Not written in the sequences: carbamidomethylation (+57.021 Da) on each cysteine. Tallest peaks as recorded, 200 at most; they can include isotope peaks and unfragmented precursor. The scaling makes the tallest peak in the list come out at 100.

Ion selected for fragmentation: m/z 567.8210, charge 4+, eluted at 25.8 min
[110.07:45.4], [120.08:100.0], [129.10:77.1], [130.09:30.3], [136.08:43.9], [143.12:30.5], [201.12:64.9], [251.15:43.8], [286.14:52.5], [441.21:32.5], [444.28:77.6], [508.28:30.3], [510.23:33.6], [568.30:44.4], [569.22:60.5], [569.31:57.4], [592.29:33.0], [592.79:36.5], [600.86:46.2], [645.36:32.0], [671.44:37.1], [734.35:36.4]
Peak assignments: 444.28 = y_4; 671.44 = y_6; 600.86 = y_11^2; 251.15 = b_2; 592.29 = b_10^2; 129.10 = y_1-H2O; 130.09 = y_1-NH3; 441.21 = b_7-NH3^2; 201.12 = internal SI; 286.14 = internal AVD; 510.23 = internal HKED; 110.07 = imm. H; 120.08 = imm. F; 592.79 = b_10^2 M+1
Candidate peptides:
- LHKEDFQAVDITSIVKPVTK 90%
Molecular formula: C103H170N26O31 | Error: +1.0 ppm | Matched intensity: 68% | Order not shown by the fragments: L1-H2, K3-V9, I11-I14, V15-K16, P17-K20

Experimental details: Sample conditions: material: biological traces on historical clothing; extract: SDS-PAGE single band, trypsin digest. The sample was digested using trypsin. Source instrument: Orbitrap Astral.